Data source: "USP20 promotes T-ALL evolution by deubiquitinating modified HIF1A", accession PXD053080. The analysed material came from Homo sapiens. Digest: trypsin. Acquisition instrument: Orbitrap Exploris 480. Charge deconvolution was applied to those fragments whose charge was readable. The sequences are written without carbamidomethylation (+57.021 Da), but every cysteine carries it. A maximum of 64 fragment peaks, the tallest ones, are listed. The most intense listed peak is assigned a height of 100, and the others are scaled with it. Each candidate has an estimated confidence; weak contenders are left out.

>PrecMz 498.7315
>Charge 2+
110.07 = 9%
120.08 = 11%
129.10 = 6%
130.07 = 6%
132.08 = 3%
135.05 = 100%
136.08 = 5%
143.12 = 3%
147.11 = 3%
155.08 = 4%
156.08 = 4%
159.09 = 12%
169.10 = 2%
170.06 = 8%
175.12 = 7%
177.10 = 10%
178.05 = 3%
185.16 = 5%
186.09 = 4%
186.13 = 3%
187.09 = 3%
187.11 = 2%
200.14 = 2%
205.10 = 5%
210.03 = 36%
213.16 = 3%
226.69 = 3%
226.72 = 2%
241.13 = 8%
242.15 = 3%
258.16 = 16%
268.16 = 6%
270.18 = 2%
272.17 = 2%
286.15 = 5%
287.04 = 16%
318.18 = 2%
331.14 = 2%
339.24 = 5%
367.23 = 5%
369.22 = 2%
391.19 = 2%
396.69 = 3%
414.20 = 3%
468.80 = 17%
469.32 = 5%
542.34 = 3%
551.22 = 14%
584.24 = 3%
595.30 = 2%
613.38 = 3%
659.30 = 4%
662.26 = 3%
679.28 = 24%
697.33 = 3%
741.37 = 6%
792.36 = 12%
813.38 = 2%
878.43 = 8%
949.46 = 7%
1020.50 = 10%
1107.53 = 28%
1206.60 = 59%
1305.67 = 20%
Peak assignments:
imm. F 120.08
y1 175.12
a2 177.10
b2-H2O 187.09
b2 205.10
y2-H2O 286.15
b3 318.18
y5-H2O++ 331.14
y3 391.19
y6++ 396.69
y4 551.22
y5-NH3 662.26
y5 679.28
y6 792.36
Shortlist: {"GFIQCSER": "99%"}
Modified residues: only the fixed ones
Elemental formula: C41H65N13O14S
Theoretical neutral mass: 995.4495 Da
Share of listed intensity explained: 18%
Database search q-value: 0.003
Protein: Cold shock domain-containing protein E1 (CSDE1, O75534)
Residues: 38-45
Order taken from the database: G1-F2, S6-E7